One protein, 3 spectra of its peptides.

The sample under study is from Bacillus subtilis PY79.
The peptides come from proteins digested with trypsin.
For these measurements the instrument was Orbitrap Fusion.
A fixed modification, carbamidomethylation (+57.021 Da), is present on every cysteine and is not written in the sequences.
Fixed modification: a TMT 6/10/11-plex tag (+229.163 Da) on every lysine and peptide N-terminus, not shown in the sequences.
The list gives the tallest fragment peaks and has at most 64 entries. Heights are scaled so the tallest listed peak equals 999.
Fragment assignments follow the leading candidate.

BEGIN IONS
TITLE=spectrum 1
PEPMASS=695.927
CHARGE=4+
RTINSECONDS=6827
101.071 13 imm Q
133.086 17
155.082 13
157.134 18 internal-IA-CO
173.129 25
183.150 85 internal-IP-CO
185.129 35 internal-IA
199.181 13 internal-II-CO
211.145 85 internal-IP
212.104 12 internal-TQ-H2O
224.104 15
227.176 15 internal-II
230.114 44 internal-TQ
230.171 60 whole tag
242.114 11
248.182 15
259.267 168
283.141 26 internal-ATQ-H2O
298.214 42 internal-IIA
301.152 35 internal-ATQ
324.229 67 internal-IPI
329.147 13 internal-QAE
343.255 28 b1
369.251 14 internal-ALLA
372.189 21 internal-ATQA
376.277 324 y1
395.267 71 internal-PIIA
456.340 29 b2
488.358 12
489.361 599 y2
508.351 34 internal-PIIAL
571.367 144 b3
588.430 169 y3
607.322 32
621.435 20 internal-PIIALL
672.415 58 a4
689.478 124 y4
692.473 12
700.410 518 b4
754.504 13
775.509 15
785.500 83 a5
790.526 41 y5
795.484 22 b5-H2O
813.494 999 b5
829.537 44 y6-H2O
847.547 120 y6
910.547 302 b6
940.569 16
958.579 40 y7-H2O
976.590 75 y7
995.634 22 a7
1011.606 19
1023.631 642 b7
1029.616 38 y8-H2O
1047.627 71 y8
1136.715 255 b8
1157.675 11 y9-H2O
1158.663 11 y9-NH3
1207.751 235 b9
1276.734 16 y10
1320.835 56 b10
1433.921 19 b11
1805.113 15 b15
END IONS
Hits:
  LIDEIPIIALLATQAEGTTVIK: 0.99

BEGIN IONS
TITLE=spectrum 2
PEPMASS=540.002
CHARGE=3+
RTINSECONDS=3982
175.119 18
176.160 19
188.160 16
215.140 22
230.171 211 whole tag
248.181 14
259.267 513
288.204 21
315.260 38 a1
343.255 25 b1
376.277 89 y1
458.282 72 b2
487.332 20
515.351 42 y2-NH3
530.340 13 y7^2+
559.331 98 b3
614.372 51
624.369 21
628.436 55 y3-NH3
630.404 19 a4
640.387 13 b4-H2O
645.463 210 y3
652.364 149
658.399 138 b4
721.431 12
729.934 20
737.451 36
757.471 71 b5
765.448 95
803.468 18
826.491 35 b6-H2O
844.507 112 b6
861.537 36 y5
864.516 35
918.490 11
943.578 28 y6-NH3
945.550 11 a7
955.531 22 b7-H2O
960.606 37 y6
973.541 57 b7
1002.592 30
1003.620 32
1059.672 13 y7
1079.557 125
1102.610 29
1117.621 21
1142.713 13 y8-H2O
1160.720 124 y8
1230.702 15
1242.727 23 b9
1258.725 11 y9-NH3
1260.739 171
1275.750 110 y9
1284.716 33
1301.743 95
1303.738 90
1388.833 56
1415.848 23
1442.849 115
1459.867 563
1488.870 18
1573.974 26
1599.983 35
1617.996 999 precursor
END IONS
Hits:
  IDTVVSELRK: 0.99

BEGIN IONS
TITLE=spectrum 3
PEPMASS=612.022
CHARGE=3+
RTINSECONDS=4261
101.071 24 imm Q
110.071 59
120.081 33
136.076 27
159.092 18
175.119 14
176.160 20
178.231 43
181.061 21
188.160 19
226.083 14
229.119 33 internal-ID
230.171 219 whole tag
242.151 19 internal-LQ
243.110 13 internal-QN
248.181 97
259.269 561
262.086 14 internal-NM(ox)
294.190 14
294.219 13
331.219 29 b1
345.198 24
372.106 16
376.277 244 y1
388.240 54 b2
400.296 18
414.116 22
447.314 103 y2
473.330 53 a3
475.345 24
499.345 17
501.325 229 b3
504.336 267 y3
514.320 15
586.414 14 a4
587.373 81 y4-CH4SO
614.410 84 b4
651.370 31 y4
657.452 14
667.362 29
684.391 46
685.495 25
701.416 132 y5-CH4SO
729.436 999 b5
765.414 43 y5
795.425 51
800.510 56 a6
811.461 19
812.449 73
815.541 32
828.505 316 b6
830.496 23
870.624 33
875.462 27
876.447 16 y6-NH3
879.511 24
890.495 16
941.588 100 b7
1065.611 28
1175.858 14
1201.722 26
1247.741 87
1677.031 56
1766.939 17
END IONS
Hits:
  TGIIDVLQNM(ox)GAK: 0.99

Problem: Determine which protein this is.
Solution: 3-phosphoshikimate 1-carboxyvinyltransferase (aroA, P20691).

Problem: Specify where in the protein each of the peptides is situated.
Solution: TGIIDVLQNMGAK (261-273), LIDEIPIIALLATQAEGTTVIK (310-331), IDTVVSELRK (344-353).

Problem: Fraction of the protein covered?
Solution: covered=45; length=428 residues; coverage=11%